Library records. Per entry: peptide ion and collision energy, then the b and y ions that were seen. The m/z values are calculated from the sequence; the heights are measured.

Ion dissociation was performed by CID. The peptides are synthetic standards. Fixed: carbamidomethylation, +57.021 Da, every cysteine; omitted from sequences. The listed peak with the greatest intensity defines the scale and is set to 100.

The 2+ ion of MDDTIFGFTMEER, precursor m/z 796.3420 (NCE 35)
(304.162, 3) = y2
(362.102, 4) = b3
(433.204, 5) = y3
(463.149, 5) = b4
(508.729, 2) = y8^2
(564.245, 8) = y4
(565.271, 2) = y9^2
(576.233, 17) = b5
(665.292, 23) = y5
(723.302, 14) = b6
(780.323, 4) = b7
(812.361, 13) = y6
(869.382, 51) = y7
(927.392, 8) = b8
(1016.451, 100) = y8
(1028.439, 4) = b9
(1129.535, 8) = y9
(1159.480, 2) = b10
(1230.582, 3) = y10
(1288.522, 2) = b11
(1345.609, 2) = y11
(1417.565, 2) = b12

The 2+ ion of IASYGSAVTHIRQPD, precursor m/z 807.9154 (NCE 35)
(231.098, 2) = y2
(359.156, 3) = y3
(433.728, 5) = y7^2
(435.224, 2) = b4
(483.262, 3) = y8^2
(492.245, 1) = b5
(494.248, 2) = b10^2
(515.257, 79) = y4
(518.780, 6) = y9^2
(562.296, 12) = y10^2
(579.277, 3) = b6
(590.807, 22) = y11^2
(628.341, 64) = y5
(650.314, 6) = b7
(672.339, 41) = y12^2
(692.870, 71) = b13^2
(715.855, 65) = y13^2
(741.397, 27) = b14^2
(749.383, 19) = b8
(751.373, 35) = y14^2
(765.400, 65) = y6
(850.430, 4) = b9
(866.448, 100) = y7
(965.516, 42) = y8
(987.489, 29) = b10
(1036.553, 29) = y9
(1100.573, 62) = b11
(1123.585, 17) = y10
(1180.607, 30) = y11
(1256.675, 25) = b12
(1343.670, 2) = y12
(1384.733, 15) = b13
(1430.702, 3) = y13

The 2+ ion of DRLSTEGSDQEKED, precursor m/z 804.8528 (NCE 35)
(272.135, 2) = b2
(385.219, 1) = b3
(391.182, 12) = y3
(454.186, 3) = y8^2
(472.251, 4) = b4
(481.215, 2) = b9^2
(520.225, 4) = y4
(573.299, 8) = b5
(609.765, 4) = b11^2
(612.747, 2) = y11^2
(648.284, 10) = y5
(669.289, 2) = y12^2
(673.813, 7) = b12^2
(702.342, 30) = b6
(738.334, 100) = b13^2
(747.339, 96) = y13^2
(759.363, 6) = b7
(763.310, 4) = y6
(846.395, 12) = b8
(907.364, 18) = y8
(961.422, 49) = b9
(1036.406, 3) = y9
(1089.481, 26) = b10
(1137.454, 2) = y10
(1218.523, 48) = b11
(1224.486, 3) = y11
(1346.618, 9) = b12

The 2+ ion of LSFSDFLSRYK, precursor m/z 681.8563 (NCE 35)
(201.123, 2) = b2
(310.176, 10) = y2
(348.192, 2) = b3
(407.235, 5) = y6^2
(435.224, 3) = b4
(464.748, 3) = y7^2
(466.277, 12) = y3
(508.264, 17) = y8^2
(527.272, 4) = b9^2
(550.251, 14) = b5
(553.309, 51) = y4
(581.798, 100) = y9^2
(608.803, 1) = b10^2
(625.314, 74) = y10^2
(666.393, 37) = y5
(697.319, 3) = b6
(810.403, 4) = b7
(813.462, 81) = y6
(897.435, 1) = b8
(928.489, 29) = y7
(1015.521, 38) = y8
(1053.536, 23) = b9
(1162.589, 14) = y9
(1216.600, 18) = b10
(1249.621, 3) = y10

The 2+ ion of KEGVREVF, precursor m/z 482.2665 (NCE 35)
(166.086, 9) = y1
(258.145, 5) = b2
(265.155, 3) = y2
(350.193, 7) = b6^2
(399.727, 54) = b7^2
(550.298, 8) = y4
(570.336, 3) = b5
(649.367, 3) = y5
(699.378, 5) = b6
(706.388, 81) = y6
(798.447, 8) = b7
(835.431, 100) = y7

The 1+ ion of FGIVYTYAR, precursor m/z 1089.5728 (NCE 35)
(318.181, 32) = b3
(409.219, 40) = y3
(417.250, 43) = b4
(510.267, 55) = y4
(580.313, 62) = b5
(673.330, 100) = y5
(681.361, 57) = b6
(772.399, 70) = y6
(844.424, 40) = b7
(885.483, 49) = y7
(915.461, 40) = b8
(942.504, 38) = y8

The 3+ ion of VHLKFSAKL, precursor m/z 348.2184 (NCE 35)
(132.102, 5) = y1
(166.121, 10) = y3^2
(237.135, 58) = b2
(239.660, 4) = b4^2
(260.197, 4) = y2
(283.171, 20) = y5^2
(313.195, 12) = b5^2
(331.234, 9) = y3
(392.229, 1) = b7^2
(403.760, 95) = y7^2
(418.266, 23) = y4
(456.277, 28) = b8^2
(472.290, 100) = y8^2
(478.314, 8) = b4
(565.334, 19) = y5
(693.429, 6) = y6